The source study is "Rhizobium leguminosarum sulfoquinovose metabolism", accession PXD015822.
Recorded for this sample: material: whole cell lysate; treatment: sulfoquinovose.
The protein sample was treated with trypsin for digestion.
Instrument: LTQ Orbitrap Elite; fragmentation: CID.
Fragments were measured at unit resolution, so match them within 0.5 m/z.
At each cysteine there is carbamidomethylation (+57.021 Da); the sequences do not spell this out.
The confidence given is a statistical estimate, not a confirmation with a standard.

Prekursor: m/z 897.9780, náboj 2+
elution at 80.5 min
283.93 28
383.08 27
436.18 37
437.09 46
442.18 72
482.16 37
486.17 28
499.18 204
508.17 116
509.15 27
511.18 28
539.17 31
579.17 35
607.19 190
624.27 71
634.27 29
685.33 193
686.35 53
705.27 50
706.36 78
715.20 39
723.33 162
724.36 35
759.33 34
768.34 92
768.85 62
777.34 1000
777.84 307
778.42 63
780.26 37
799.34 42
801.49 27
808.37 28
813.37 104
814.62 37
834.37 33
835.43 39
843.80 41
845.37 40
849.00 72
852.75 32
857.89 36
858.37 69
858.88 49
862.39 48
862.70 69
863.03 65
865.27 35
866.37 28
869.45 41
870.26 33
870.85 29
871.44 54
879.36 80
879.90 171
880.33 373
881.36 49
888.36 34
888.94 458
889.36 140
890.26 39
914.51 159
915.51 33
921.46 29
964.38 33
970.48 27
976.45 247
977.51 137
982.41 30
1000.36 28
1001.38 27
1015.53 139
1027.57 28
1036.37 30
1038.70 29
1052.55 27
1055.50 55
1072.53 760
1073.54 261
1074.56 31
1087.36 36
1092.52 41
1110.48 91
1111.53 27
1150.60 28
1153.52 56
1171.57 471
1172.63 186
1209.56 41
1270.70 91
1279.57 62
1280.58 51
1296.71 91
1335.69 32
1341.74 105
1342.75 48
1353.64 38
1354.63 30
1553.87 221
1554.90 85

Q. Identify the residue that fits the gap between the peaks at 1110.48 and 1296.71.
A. A difference of 186.23 is observed; it matches tryptophan (W), residue mass 186.08.

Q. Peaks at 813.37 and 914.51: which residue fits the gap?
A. Gap: 101.14 | Match: threonine (T) | Residue mass: 101.05

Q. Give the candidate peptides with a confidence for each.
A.
#1 QLPDAVVGTTQWGPLGR, confident

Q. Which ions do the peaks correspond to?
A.
| m/z | ion |
|---|---|
| 442.18 | y4+ |
| 499.18 | y5+ |
| 685.33 | y6+ |
| 813.37 | y7+ |
| 914.51 | y8+ |
| 1015.53 | y9+ |
| 1072.53 | y10+ |
| 1171.57 | y11+ |
| 1270.70 | y12+ |
| 1341.74 | y13+ |
| 1553.87 | y15+ |
| 777.34 | y15++ |
| 624.27 | b6+ |
| 723.33 | b7+ |
| 982.41 | b10+ |
| 1110.48 | b11+ |
| 1296.71 | b12+ |
| 1353.64 | b13+ |
| 1055.50 | y10-NH3+ |
| 1153.52 | y11-H2O+ |
| 768.34 | y15-H2O++ |
| 436.18 | b4-H2O+ |
| 437.09 | b4-NH3+ |
| 508.17 | b5-NH3+ |
| 607.19 | b6-NH3+ |
| 705.27 | b7-H2O+ |
| 706.36 | b7-NH3+ |
| 964.38 | b10-H2O+ |
| 1092.52 | b11-H2O+ |
| 1279.57 | b12-NH3+ |
| 1335.69 | b13-H2O+ |
| 888.94 | p-H2O++ |
| 509.15 | b5-NH3+ M+1 |
| 686.35 | y6+ M+1 |
| 724.36 | b7+ M+1 |
| 915.51 | y8+ M+1 |
| 1073.54 | y10+ M+1 |
| 1111.53 | b11+ M+1 |
| 1172.63 | y11+ M+1 |
| 1280.58 | b12-NH3+ M+1 |
| 1342.75 | y13+ M+1 |
| 1354.63 | b13+ M+1 |
| 1554.90 | y15+ M+1 |

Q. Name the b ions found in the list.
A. b6, b7, b10, b11, b12 and b13.